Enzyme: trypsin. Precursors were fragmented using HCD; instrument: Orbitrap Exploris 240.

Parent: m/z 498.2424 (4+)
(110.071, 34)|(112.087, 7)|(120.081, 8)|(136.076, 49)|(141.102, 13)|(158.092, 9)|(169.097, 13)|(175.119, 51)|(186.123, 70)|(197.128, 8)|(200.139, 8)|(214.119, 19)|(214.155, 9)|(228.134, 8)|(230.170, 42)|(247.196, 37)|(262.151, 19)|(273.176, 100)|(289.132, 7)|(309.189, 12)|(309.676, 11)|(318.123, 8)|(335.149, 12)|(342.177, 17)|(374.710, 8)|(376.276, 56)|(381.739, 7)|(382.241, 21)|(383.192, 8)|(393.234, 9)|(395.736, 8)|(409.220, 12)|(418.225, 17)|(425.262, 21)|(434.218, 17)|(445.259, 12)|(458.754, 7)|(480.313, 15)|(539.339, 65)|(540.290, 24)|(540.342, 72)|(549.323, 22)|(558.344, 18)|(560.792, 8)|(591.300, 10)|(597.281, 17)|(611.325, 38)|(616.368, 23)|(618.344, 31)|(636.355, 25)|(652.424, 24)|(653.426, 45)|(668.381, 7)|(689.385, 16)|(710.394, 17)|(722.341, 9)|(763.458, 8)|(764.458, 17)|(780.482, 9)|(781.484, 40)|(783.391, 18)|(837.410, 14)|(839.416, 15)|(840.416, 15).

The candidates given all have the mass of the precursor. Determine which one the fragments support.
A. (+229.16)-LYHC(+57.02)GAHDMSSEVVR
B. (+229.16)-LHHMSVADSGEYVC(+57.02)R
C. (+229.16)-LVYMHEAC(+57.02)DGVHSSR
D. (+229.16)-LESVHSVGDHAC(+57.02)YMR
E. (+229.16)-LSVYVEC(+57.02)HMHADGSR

Best fit: B

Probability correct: 99%
Assignments:
110.071  imm. H
112.087  imm. R-NH3
136.076  imm. Y
158.092  y1-NH3
175.119  y1
230.170  cleaved tag
309.189  b3(2+)
318.123  y2-NH3
335.149  y2
374.710  b4(2+)
409.220  b5-H2O(2+)
418.225  b5(2+)
434.218  y3
458.754  b6-H2O(2+)
480.313  b2
560.792  b8(2+)
597.281  y4
Probably co-isolated: (+229.16)-YVGSM(+15.99)VADIHR (3+, m/z 498.26): y3 425.262, y4 540.290, b3 549.323, y5 611.325, b4 636.355, y6 710.394, b5 783.391